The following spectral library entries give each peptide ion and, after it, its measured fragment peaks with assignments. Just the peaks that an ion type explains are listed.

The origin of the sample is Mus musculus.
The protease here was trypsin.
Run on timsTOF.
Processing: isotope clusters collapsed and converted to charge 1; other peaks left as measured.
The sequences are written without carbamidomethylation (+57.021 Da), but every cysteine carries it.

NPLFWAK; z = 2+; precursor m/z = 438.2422
70.066 ... 100 imm. P, 86.097 ... 66 imm. L/I, 551.297 ... 58 y4, 120.081 ... 47 imm. F, 147.113 ... 43 y1, 129.102 ... 40 y1-H2O, 218.150 ... 40 y2, 84.081 ... 37 imm. K-NH3, 130.086 ... 23 y1-NH3, 159.091 ... 22 imm. W
183.149 ... 22 int PL-CO, 404.229 ... 22 y3, 87.056 ... 20 a1, 664.381 ... 17 y5, 761.432 ... 17 y6, 211.144 ... 12 int PL, 308.161 ... 10 b3-NH3, 184.108 ... 7 a2, 195.076 ... 7 b2-NH3, 334.155 ... 6 int FW
200.139 ... 6 y2-H2O, 212.102 ... 5 b2, 358.213 ... 5 int PLF, 201.123 ... 4 y2-NH3, 325.188 ... 2 b3, 405.191 ... 2 int FWA, 307.175 ... 2 b3-H2O, 447.238 ... 2 int LFW, 306.160 ... 2 int FW-CO, 101.108 ... 1 imm. K
Est. probability: 0.99

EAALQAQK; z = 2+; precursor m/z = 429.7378
86.097 ... 100 imm. L/I, 474.268 ... 41 y4, 173.092 ... 12 a2, 84.045 ... 12 imm. E-H2O, 129.103 ... 11 y1-H2O, 587.350 ... 9 y5, 658.390 ... 9 y6, 84.082 ... 9 imm. K-NH3, 102.055 ... 8 a1, 157.134 ... 7 int AL-CO
183.077 ... 6 b2-H2O, 201.088 ... 5 b2, 147.113 ... 5 y1, 101.071 ... 4 imm. Q, 258.145 ... 4 y2-NH3, 185.129 ... 3 int AL, 130.086 ... 2 y1-NH3, 254.113 ... 2 b3-H2O, 242.150 ... 1 int LQ, 272.124 ... 1 b3
143.081 ... 1 int AA, 294.180 ... 1 y5²⁺
Est. probability: 0.95

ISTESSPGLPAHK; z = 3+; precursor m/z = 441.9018
719.421 ... 100 y7, 452.262 ... 93 y4, 110.072 ... 48 imm. H, 173.129 ... 38 a2, 284.171 ... 30 y2, 203.103 ... 28 int TE-CO, 129.102 ... 24 y1-H2O, 231.096 ... 24 int TE, 171.077 ... 19 int ST-H2O, 300.120 ... 19 int STE-H2O
201.124 ... 18 b2, 893.489 ... 18 y9, 266.159 ... 14 y2-H2O, 147.113 ... 14 y1, 155.081 ... 14 int PG, 306.157 ... 13 int PAH, 622.366 ... 13 y6, 102.055 ... 12 imm. E, 189.087 ... 11 int ST, 434.250 ... 9 y4-H2O
130.086 ... 9 y1-NH3, 573.312 ... 7 int PGLPAH, 161.092 ... 6 int ST-CO, 226.635 ... 5 y4²⁺, 806.449 ... 5 y8, 268.165 ... 5 int PGL, 355.207 ... 4 y3, 318.127 ... 4 int STE, 213.087 ... 3 int TE-H2O, 209.104 ... 3 int AH
565.339 ... 3 y5, 183.114 ... 2 b2-H2O, 1022.519 ... 2 y10, 403.729 ... 2 y8²⁺
Est. probability: 0.99

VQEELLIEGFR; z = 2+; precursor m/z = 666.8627
120.081 ... 100 imm. F, 1105.590 ... 73 y9, 228.135 ... 49 b2, 847.505 ... 41 y7, 734.422 ... 30 y6, 621.337 ... 28 y5, 175.119 ... 25 y1, 976.548 ... 24 y8, 211.108 ... 24 b2-NH3, 101.072 ... 23 imm. Q
379.209 ... 19 y3, 508.252 ... 19 y4, 102.056 ... 18 imm. E, 1215.636 ... 15 y10-H2O, 200.140 ... 13 a2, 1216.618 ... 9 y10-NH3, 357.178 ... 6 b3, 158.093 ... 5 y1-NH3, 1087.587 ... 4 y9-H2O
Est. probability: 0.99

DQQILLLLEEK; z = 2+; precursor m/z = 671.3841
129.102 ... 100 y1-H2O, 244.093 ... 71 b2, 857.536 ... 65 y7, 101.071 ... 61 imm. Q, 372.150 ... 51 b3, 147.113 ... 41 y1, 631.368 ... 34 y5, 744.449 ... 33 y6, 970.621 ... 31 y8, 518.283 ... 28 y4
340.260 ... 26 int ILL, 102.055 ... 25 imm. E, 130.086 ... 25 y1-NH3, 227.066 ... 23 b2-NH3, 276.156 ... 22 y2, 1098.682 ... 22 y9, 387.188 ... 21 y3-H2O, 258.145 ... 19 y2-H2O, 226.082 ... 18 b2-H2O, 355.124 ... 17 b3-NH3
216.098 ... 15 a2, 485.233 ... 14 b4, 405.202 ... 14 y3, 469.302 ... 11 int LLLE, 1080.661 ... 9 y9-H2O, 356.219 ... 8 int LLE, 355.234 ... 7 int QIL
Est. probability: 0.99